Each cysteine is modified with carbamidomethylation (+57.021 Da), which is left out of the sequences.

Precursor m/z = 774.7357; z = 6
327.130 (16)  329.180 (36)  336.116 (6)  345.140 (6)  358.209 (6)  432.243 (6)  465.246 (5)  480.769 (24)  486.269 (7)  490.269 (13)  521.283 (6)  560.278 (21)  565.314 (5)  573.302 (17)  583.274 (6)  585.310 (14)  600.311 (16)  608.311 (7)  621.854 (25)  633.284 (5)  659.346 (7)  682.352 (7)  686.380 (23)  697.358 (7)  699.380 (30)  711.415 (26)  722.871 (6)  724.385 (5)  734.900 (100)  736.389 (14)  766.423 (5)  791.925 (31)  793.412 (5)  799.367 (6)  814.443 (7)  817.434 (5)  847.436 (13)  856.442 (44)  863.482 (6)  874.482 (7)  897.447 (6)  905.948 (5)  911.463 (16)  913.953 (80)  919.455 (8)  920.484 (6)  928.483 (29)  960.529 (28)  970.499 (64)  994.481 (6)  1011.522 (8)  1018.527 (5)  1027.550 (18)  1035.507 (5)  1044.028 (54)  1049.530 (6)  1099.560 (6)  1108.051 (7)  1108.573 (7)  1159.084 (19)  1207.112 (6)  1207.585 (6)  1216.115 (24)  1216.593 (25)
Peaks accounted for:
y12++ 734.900
y15++ 913.953
y16++ 970.499
y17++ 1044.028
y14++ 856.442
b3 329.180
y13++ 791.925
int PFLQNV 699.380
b8 928.483
y10++ 621.854
y20++ 1216.115
b6 686.380
b9 1027.550
b5 573.302
int PFLQN 600.311
int DTQ-H2O 327.130
b8-NH3 911.463
y5 585.310
y12+++ 490.269
y14-H2O++ 847.436
y18++ 1108.051
int PFLQ 486.269
b7 814.443
y18-NH3++ 1099.560
int IPF 358.209
int DTQ 345.140
y20-NH3++ 1207.585
y9++ 565.314
y17-NH3++ 1035.507
y6-NH3 724.385
Candidate sequences:
  TNIPFLQNVLNNQQFLAGTVDTQFIDENPELFQLRPAQNR: strong
Molecular formula: C207H320N58O64 | Calculated monoisotopic mass: 4642.3568 Da | Bonds covered: 17 of 39 | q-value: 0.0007

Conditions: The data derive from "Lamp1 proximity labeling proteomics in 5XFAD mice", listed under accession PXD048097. This one is from Mus musculus. Sample conditions: treatment: proximity labeling with Lamp1 bait. The protease here was trypsin. Spectra from Q Exactive, fragmentation method HCD.